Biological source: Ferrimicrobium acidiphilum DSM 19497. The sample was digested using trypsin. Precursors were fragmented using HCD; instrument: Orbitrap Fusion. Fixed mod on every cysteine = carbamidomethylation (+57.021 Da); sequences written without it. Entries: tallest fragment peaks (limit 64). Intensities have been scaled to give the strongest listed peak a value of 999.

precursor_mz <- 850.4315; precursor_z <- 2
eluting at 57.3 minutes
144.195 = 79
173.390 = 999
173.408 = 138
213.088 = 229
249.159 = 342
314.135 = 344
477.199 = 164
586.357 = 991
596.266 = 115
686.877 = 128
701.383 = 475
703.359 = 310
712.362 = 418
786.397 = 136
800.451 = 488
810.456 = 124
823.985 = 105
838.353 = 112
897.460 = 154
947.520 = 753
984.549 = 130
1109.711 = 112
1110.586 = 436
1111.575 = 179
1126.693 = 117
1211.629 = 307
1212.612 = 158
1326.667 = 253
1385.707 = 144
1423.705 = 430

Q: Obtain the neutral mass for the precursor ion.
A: 1698.848 Da = 2 × (m/z − 1.00728).

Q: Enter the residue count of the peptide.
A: Residues: 15.

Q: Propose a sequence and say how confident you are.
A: LYPDTYFVDPLGTAK (confident, 99%)

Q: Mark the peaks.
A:
| m/z | ion |
|---|---|
| 586.36 | y6 |
| 701.38 | y7 |
| 800.45 | y8 |
| 947.52 | y9 |
| 1110.59 | y10 |
| 1211.63 | y11 |
| 1326.67 | y12 |
| 1423.71 | y13 |
| 712.36 | y13(2+) |
| 703.36 | y13-18(2+) |
| 249.16 | a2 |
| 213.09 | internal PD |
| 314.14 | internal PDT |
| 477.20 | internal YPDT |

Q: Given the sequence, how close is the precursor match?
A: The error is -1.2 ppm relative to the theoretical m/z of 850.4325.

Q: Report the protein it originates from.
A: Endolytic murein transglycosylase (mltG, A0A0D8FXI7), residues 162 to 176.